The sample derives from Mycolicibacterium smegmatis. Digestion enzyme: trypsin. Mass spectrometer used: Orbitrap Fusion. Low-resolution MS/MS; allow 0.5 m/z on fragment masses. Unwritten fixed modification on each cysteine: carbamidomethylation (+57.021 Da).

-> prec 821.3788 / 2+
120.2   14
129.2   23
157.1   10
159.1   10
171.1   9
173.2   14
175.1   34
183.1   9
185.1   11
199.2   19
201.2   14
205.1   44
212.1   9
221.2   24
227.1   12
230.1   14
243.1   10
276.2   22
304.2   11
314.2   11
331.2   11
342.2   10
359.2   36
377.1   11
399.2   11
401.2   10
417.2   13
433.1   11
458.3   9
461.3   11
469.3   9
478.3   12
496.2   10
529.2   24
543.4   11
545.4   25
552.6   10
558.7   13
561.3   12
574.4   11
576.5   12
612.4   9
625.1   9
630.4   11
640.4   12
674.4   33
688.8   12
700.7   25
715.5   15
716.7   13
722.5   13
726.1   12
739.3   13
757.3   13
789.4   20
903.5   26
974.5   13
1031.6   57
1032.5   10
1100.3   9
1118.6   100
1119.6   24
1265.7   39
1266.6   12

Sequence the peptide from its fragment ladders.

A precursor at m/z 821.3788 with charge 2+ means a neutral mass of 1640.743 Da.

From a start of water plus a proton (19.018), the y ions read from the C-terminal end:
y1 175.1: +156.1 = R
y2 304.2: +129.1 = E
y3 417.2: +113.0 = L/I
y4 545.4: +128.2 = K/Q
y5 674.4: +129.0 = E
y6 789.4: +115.0 = D
y7 903.5: +114.1 = N
y8 974.5: +71.0 = A
y9 1031.6: +57.1 = G
y10 1118.6: +87.0 = S
y11 1265.7: +147.1 = F
Delta mass, final y ion to intact peptide (MH+): 376.1 = a gap that this step does not resolve

In the b series, reading runs from the N-terminus and begins at a proton (1.007):
b2 205.1: +204.1 = maybe F + G, or G + M(+15.99); order not shown
b3 276.2: +71.1 = A
b4 377.1: +100.9 = T

Reading, N- to C-terminus: (204.1 Da)ATFSGANDE(K/Q)LER (unresolved stretches are given as masses). I and L are not distinguished.

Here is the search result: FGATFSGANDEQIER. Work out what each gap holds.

204.1 Da is FG, whose residues add up to 204.090.
The whole peptide comes to 1640.743 Da, against 1640.743 measured.

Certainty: 99%
Peak annotations:
- y1-H2O, 157.1
- y1, 175.1
- b2, 205.1
- b3, 276.2
- y2, 304.2
- b4-H2O, 359.2
- b4, 377.1
- y3, 417.2
- a5, 496.2
- y4, 545.4
- a7, 640.4
- y5, 674.4
- y6, 789.4
- y7, 903.5
- y8, 974.5
- y9, 1031.6
- y9 13C, 1032.5
- y10, 1118.6
- y10 13C, 1119.6
- y11, 1265.7
- y11 13C, 1266.6